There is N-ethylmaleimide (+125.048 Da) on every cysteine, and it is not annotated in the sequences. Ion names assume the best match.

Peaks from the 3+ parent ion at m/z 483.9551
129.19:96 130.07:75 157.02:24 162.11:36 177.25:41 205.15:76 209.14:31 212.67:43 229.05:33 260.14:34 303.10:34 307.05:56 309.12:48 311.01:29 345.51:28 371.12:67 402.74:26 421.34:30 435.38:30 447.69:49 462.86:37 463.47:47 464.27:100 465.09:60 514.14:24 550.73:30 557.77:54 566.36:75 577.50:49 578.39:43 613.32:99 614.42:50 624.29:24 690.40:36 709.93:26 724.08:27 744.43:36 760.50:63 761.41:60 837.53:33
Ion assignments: 260.14 [y2 +LK] | 464.27 [y4 +GF] | 577.50 [y5 +L] | 690.40 [y6 +L] | 345.51 [y6++] | 837.53 [y7 +M[Oxidation]] | 371.12 [b3 +RTI] | 613.32 [b5 +LE] | 760.50 [b6 +M[Oxidation]] | 129.19 [a1 or y1-H2O] | 614.42 [b5 iso1]
Interpretation: RTILEM[Oxidation]LLGFLK (about even, 50%); else RTILEM[Oxidation]ILGFLK (about even, 50%)
The sequence fits with Ile and with Leu.
Precursor neutral mass: 1448.843 Da

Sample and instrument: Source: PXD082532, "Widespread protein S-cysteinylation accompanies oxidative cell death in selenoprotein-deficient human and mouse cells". Species in the dataset: Homo sapiens and Mus musculus. Sample details: extract: in-gel tryptic digest. Digestion: trypsin. The measurements used Orbitrap Fusion Lumos as the mass spectrometer and HCD for fragmentation. Fragment m/z values are accurate only to about 0.5.